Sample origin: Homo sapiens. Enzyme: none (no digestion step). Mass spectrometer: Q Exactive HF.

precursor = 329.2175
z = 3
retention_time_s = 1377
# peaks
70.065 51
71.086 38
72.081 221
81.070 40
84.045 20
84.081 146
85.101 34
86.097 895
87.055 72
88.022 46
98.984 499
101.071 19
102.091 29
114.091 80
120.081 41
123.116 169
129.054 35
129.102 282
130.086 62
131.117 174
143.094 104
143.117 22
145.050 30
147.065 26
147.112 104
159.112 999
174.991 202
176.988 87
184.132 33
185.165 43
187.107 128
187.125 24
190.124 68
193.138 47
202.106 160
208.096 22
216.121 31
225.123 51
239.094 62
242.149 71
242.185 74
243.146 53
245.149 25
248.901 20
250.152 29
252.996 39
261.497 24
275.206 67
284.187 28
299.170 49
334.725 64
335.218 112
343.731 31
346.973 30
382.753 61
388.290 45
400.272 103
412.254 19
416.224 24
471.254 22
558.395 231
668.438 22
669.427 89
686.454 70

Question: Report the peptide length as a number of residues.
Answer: The peptide is 9 residues long.

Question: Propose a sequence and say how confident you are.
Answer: SVLQGLLKK 99%

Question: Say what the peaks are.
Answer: [(147.11, "y1"), (275.21, "y2"), (388.29, "y3"), (558.40, "y5"), (686.45, "y6"), (343.73, "y6²⁺"), (400.27, "y7²⁺"), (187.11, "b2"), (129.10, "y1-H2O"), (130.09, "y1-NH3"), (669.43, "y6-NH3"), (335.22, "y6-NH3²⁺"), (159.11, "a2"), (242.15, "int. LQ"), (242.19, "int. LK"), (299.17, "int. LQG"), (412.25, "int. LQGL"), (72.08, "immonium V"), (84.05, "immonium Q-NH3"), (84.08, "immonium K-NH3"), (86.10, "immonium L/I"), (101.07, "immonium Q")]